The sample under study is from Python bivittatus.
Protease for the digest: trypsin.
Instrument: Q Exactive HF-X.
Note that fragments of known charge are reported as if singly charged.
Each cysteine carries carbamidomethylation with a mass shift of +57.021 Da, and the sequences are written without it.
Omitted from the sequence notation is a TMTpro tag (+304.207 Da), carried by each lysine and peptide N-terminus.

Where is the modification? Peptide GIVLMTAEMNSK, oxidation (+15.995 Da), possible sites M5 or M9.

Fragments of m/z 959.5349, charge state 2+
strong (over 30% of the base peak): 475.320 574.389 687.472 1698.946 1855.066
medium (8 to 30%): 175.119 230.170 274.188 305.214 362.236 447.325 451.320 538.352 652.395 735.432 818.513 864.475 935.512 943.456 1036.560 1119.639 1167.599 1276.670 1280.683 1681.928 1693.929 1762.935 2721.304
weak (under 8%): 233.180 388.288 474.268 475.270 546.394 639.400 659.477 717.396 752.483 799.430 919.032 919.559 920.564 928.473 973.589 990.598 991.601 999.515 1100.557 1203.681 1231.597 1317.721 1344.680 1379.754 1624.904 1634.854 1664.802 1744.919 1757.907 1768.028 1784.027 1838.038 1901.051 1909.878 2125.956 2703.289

The fragment evidence, b5 at 818.513, y7 at 1100.557 and b8 at 1119.639, agrees with M9 but not with M5. The site is M9, and the peptide is written GIVLMTAEM(ox)NSK.

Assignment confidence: secure
Annotated peaks: intact tag at 305.214, b1 at 362.236, a2 at 447.325, y1 at 451.320, b2 at 475.320, y2 at 538.352, a3 at 546.394, b3 at 574.389, y3 at 652.395, a4 at 659.477, b4 at 687.472, y4-CH4SO at 735.432, y4 at 799.430, b5 at 818.513, y5-CH4SO at 864.475, b6 at 919.559, y5 at 928.473, y6-CH4SO at 935.512, b7 at 990.598, y6 at 999.515, y7-CH4SO at 1036.560, y7 at 1100.557, b8 at 1119.639, y8-CH4SO at 1167.599, y8 at 1231.597, y9-CH4SO at 1280.683, y9 at 1344.680, y10-CH4SO at 1379.754